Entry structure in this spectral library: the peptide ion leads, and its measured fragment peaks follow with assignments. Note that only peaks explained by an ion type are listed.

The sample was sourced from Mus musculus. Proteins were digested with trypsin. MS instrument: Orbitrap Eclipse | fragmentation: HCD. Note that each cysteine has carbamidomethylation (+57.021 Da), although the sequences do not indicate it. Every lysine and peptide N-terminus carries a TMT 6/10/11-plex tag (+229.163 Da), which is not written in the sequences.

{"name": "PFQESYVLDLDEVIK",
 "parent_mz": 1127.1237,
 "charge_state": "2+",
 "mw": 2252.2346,
 "peaks": [[120.081, 6, "Imm-F"], [136.076, 11, "Imm-Y"], [201.123, 6, "internal-LD-CO"], [229.118, 7, "internal-LD"], [230.170, 100, "cleaved tag"], [251.103, 3, "internal-SY"], [344.145, 3, "internal-DLD"], [376.276, 45, "y1"], [446.296, 13, "a2"], [474.291, 14, "b2"], [489.359, 19, "y2"], [574.354, 8, "a3"], [588.428, 6, "y3"], [602.349, 13, "b3"], [703.398, 6, "a4"], [717.470, 9, "y4"], [731.394, 14, "b4"], [790.428, 4, "a5"], [800.412, 4, "b5-H2O"], [818.423, 18, "b5"], [832.495, 4, "y5"], [945.580, 4, "y6"], [953.491, 10, "a6"], [963.475, 5, "b6-H2O"], [981.486, 16, "b6"], [1052.560, 4, "a7"], [1080.554, 12, "b7"], [1193.638, 3, "b8"], [1194.641, 4, "b8 isotope"], [1308.662, 8, "b9"], [1536.771, 3, "b11"]]}
Certainty: confident, 99%

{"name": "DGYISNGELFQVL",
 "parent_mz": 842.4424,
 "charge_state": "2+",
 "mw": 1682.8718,
 "peaks": [[120.081, 65, "Imm-F"], [132.102, 6, "y1"], [136.076, 7, "Imm-Y"], [172.072, 3, "internal-NG"], [187.071, 6, "internal-GE"], [200.139, 6, "internal-QV-CO"], [202.082, 5, "internal-SN"], [228.134, 5, "internal-QV"], [230.170, 29, "cleaved tag"], [233.165, 12, "internal-LF-CO"], [243.134, 3, "internal-EL"], [261.160, 5, "internal-LF"], [276.134, 17, "internal-FQ"], [341.218, 6, "y3-H2O"], [345.197, 11, "b1"], [402.218, 14, "b2"], [537.287, 22, "a3"], [565.281, 65, "b3"], [650.371, 13, "a4"], [678.365, 53, "b4"], [737.402, 4, "a5"], [747.387, 12, "b5-H2O"], [765.398, 23, "b5"], [861.429, 5, "b6-H2O"], [879.440, 23, "b6"], [918.450, 5, "b7-H2O"], [936.461, 31, "b7"], [1037.509, 34, "a8"], [1047.493, 6, "b8-H2O"], [1048.479, 9, "b8-NH3"], [1065.504, 100, "b8"], [1150.595, 9, "a9"], [1161.560, 3, "b9-NH3"], [1178.588, 23, "b9"], [1325.656, 5, "b10"]]}
Certainty: confident, 99%